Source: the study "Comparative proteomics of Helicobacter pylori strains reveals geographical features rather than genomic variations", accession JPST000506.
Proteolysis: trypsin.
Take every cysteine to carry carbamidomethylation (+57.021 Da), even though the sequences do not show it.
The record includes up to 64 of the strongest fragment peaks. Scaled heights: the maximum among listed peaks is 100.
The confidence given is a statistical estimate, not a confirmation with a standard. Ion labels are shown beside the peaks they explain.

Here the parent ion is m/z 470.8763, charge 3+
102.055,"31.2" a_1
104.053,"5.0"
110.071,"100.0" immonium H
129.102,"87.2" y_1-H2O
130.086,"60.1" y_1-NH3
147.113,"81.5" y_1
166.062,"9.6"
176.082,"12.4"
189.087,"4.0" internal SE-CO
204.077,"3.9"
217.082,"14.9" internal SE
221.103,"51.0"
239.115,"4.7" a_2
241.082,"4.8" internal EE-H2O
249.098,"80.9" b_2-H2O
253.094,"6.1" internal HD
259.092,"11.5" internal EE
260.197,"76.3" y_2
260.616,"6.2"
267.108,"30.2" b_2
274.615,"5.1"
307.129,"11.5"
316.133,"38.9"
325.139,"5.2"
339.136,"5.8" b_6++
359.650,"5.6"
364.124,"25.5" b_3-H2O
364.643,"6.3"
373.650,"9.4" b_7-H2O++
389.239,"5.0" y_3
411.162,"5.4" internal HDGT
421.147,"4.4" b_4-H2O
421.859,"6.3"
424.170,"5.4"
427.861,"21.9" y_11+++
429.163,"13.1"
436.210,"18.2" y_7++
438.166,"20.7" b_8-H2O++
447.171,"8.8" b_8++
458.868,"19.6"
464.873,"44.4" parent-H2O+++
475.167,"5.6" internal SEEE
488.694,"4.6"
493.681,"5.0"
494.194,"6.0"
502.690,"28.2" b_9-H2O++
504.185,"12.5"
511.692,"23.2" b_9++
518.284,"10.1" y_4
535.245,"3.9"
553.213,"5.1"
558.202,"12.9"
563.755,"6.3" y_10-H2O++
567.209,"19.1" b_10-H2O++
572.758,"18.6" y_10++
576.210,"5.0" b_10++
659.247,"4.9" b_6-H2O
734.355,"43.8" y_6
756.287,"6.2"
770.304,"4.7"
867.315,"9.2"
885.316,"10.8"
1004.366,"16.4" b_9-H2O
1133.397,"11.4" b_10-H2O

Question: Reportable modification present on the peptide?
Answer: None.

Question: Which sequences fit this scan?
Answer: EHDGTHSEEELK
Conf.: secure, 99%
Close rivals: none close